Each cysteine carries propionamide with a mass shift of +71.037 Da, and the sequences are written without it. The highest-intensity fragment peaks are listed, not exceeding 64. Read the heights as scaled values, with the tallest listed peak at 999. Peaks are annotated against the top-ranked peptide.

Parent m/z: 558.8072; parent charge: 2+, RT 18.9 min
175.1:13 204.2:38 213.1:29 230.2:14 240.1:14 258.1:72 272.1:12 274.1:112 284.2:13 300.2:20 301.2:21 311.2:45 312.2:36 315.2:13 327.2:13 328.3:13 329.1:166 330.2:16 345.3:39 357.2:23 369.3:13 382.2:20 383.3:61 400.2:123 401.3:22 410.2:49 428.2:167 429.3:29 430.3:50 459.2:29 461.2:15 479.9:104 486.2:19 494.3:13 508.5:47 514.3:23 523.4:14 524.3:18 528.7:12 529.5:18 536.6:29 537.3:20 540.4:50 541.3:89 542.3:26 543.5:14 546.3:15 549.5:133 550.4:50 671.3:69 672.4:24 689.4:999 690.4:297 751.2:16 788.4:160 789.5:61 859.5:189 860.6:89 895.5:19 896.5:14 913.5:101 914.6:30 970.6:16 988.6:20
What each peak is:
- y2, 204.2
- y6, 689.4
- y6(2+), 345.3
- y7, 788.4
- y8, 859.5
- y8(2+), 430.3
- y9(2+), 479.9
- y10(2+), 508.5
- b3, 258.1
- b4, 329.1
- b5, 428.2
- b9, 913.5
- y6-H2O, 671.3
- b4-H2O, 311.2
- b5-H2O, 410.2
- a4, 301.2
- a5, 400.2
- precursor-H2O(2+), 549.5
- b5 isotope, 429.3
- y6 isotope, 690.4
- y7 isotope, 789.5
- y8 isotope, 860.6
- b9 isotope, 914.6
Match: TGVAVPMKEGK
Match probability: 99%
Molecular formula: C48H85N13O15S; Monoisotopic mass: 1115.6009 Da; Mass error: -0.9 ppm; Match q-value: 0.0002; Observed mass: 1115.600 Da; Residues whose order the peaks leave open: P6-E9, G10-K11

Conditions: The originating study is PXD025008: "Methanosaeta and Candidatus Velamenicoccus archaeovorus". Conditions of this sample: run type: fraction series; organism: Methanosaeta and Candidatus Velamenicoccus archaeovorus (enrichment culture); material: cells; medium: methanogenic medium with limonene as carbon source; extract: 10 000 S pellet (10kS cells); fraction: gel slice 04. Proteolysis: trypsin. Fragmentation by CID; spectra measured on LTQ Orbitrap Velos. The fragment scans are low resolution (about ±0.5 m/z).